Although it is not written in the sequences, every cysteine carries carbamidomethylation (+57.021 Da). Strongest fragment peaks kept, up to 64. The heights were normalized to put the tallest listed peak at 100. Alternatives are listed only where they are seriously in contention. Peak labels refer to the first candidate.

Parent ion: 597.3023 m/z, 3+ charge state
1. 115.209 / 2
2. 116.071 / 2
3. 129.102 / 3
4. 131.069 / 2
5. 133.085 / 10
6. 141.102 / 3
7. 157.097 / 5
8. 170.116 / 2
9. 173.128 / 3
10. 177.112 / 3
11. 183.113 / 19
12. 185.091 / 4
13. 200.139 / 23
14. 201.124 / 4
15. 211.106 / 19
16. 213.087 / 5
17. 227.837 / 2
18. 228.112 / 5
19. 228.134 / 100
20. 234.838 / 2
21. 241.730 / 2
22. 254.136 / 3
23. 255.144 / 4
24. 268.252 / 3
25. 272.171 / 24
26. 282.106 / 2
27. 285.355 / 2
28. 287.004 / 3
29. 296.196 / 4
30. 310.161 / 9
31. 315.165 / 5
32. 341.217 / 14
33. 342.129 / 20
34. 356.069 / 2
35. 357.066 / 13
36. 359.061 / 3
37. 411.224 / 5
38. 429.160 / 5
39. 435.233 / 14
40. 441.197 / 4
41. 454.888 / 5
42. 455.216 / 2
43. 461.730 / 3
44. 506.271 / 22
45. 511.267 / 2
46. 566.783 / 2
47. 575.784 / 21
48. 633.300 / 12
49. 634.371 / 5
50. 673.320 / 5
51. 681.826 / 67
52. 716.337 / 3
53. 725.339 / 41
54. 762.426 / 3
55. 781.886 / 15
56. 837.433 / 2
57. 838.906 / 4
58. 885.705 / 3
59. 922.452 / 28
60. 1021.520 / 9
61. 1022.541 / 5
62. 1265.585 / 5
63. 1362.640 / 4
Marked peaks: 157.097 int. SP-CO, 173.128 int. IS-CO, 183.113 int. IS-H2O, 185.091 int. SP, 200.139 a2, 201.124 int. IS, 211.106 b2-NH3, 213.087 int. PD, 228.134 b2, 255.144 y2-NH3, 272.171 y2, 315.165 int. NIS, 341.217 b3, 342.129 int. PDE, 411.224 b4-NH3, 429.160 int. SPDE, 435.233 y3, 441.197 int. PDEV, 461.730 y7++, 506.271 y4, 511.267 y8++, 566.783 y9-H2O++, 575.784 y9++, 633.300 y10++, 634.371 y5, 673.320 y11-NH3++, 681.826 y11++, 716.337 y12-H2O++, 725.339 y12++, 762.426 y6, 781.886 y13++, 838.906 y14++, 922.452 y7, 1021.520 y8, 1265.585 y10, 1362.640 y11
Putative IDs: {"INISPDEVCQKAYPR": 0.99}
PTMs: only the fixed ones
Molecular formula: C77H124N22O25S
Calculated monoisotopic mass: 1788.8829 Da
Intensity explained: 84%
Backbone bonds with an ion: 13 of 14
Protein match: Kallikrein-14 (KLK14, Q9P0G3)
Residues: 183-197
Taxon: Homo sapiens
Measured neutral mass: 1788.885 Da
Residues whose order the peaks leave open: P14-R15

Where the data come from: This one is from Homo sapiens. Development of a multiplex selected reaction monitoring assay for 15 human tissue kallikreins using synthetic heavy-labeled peptides. Performance was tested on several mass spectrometers and on seminal plasma, sweat and cervico-vaginal fluid. The peptide ions were fragmented by HCD.